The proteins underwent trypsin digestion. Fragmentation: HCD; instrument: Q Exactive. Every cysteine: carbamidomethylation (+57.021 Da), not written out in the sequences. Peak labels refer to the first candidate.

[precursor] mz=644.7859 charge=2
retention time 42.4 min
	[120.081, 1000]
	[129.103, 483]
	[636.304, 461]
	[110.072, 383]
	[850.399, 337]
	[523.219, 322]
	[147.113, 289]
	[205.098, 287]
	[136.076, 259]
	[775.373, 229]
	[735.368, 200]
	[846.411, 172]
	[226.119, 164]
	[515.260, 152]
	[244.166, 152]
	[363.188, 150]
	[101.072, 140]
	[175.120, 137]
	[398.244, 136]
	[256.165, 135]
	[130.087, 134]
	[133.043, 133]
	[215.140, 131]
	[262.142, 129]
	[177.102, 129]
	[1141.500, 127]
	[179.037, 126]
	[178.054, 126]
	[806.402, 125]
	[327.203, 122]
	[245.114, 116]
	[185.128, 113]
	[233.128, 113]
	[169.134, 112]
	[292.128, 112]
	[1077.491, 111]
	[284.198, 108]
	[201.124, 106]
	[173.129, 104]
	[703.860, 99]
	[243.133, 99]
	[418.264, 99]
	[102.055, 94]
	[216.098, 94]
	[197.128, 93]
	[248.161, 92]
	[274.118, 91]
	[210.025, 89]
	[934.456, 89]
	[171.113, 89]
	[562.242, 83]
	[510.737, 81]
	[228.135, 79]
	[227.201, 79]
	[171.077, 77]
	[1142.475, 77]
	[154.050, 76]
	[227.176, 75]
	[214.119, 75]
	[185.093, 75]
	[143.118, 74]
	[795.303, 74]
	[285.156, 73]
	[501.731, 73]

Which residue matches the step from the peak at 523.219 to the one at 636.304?
The peaks are 113.085 apart, matching leucine or isoleucine (L/I) with residue mass 113.084.

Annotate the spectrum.
| m/z | ion |
|---|---|
| 147.113 | y1 |
| 262.142 | y2 |
| 363.188 | y3 |
| 523.219 | y4 |
| 636.304 | y5 |
| 735.368 | y6 |
| 850.399 | y7 |
| 205.098 | b2 |
| 292.128 | b3 |
| 129.103 | y1-H2O |
| 130.087 | y1-NH3 |
| 245.114 | y2-NH3 |
| 1077.491 | y10-CH4SO |
| 562.242 | y10-H2O^2+ |
| 274.118 | b3-H2O |
| 177.102 | a2 |
| 120.081 | F immonium |
| 133.043 | C(cam) immonium |

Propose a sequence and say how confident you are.
FGSM[Oxidation]DVLCTDK (almost certain)